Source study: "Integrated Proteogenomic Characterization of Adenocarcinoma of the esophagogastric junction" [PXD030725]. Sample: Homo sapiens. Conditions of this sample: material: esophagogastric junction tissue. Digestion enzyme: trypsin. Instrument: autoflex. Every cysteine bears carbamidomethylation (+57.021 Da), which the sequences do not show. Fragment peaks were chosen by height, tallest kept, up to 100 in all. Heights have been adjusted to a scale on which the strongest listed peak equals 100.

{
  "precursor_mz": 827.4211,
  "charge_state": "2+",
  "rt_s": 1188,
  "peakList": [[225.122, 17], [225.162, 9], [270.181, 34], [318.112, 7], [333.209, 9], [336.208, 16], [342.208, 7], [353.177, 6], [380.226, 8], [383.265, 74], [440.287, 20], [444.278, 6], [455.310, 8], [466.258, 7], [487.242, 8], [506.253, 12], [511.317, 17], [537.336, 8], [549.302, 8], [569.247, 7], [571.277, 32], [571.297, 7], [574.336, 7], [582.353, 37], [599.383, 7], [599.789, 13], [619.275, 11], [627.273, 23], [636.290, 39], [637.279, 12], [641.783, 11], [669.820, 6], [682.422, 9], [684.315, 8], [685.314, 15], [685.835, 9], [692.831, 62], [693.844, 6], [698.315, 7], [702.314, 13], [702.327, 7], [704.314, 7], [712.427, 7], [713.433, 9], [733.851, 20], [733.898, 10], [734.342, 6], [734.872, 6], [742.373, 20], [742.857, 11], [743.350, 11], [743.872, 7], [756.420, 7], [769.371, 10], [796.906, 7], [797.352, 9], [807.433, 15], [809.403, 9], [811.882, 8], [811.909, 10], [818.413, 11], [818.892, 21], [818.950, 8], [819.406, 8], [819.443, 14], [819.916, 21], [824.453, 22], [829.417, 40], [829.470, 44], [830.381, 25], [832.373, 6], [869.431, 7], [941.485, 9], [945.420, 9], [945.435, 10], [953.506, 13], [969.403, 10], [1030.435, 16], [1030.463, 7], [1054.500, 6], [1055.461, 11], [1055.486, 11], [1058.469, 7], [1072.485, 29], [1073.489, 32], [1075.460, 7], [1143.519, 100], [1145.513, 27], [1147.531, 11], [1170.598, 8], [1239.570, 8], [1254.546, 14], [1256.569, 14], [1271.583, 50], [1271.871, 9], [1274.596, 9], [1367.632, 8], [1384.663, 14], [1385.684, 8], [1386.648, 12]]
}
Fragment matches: {"270.18": "b3", "383.27": "b4", "440.29": "internal VVLQ", "511.32": "b5", "571.28": "y5", "582.35": "b6", "636.29": "y11++", "684.32": "y6-H2O", "692.83": "y12++", "702.33": "y6", "733.85": "y13-NH3++", "742.37": "y13++", "807.43": "b8-NH3", "818.41": "parent-H2O++", "824.45": "b8", "830.38": "y7", "1055.46": "y9-NH3", "1072.49": "y9", "1073.49": "y9 13C", "1143.52": "y10", "1170.60": "b11", "1254.55": "y11-NH3", "1271.58": "y11", "1367.63": "y12-NH3", "1384.66": "y12"}
Ranking: {"AVVLQAQNQMSEAHK": "99%"}
Elemental formula: C69H116N22O23S; Calculated monoisotopic mass: 1652.8304 Da; Backbone bonds with an ion: 9 of 14; Protein match: Anaphase-promoting complex subunit 5 (ANAPC5, Q9UJX4); Position in protein: 548-562; Residues the ladder does not order: A1-V2, Q7-N8, E12-K15